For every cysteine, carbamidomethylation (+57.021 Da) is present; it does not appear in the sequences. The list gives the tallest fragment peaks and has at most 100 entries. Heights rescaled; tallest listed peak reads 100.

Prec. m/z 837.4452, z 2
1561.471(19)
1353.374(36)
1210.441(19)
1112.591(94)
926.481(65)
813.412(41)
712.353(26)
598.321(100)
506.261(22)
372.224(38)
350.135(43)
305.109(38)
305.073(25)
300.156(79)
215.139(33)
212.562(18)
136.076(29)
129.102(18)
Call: LGEYVSVLTNPEGPAK
Estimated probability: 0.90
Modified residues: none
Error: +5.2 ppm
Source protein: TPR repeat-containing protein (SMACR_07281, A0A8S8ZLY3)
Organism: Sordaria macrospora
Precursor neutral mass: 1672.876 Da
Order not fixed by the main ion series: L1-E3, Y4-V5, S6-V7, P11-E12, G13-K16
Peaks accounted for:
129.102: y1-H2O
136.076: immonium Y
215.139: internal-LT
300.156: b3
350.135: internal-GEY
372.224: y4
598.321: y6
712.353: y7
813.412: y8
926.481: y9
1112.591: y11

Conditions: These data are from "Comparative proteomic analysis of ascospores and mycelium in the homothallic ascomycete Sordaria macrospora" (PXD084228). The specimen is from Sordaria macrospora. Sample conditions: genotype: wild type; medium: SWG medium. Digested with trypsin. Peptides were fragmented with HCD and the spectra were recorded on Q Exactive HF.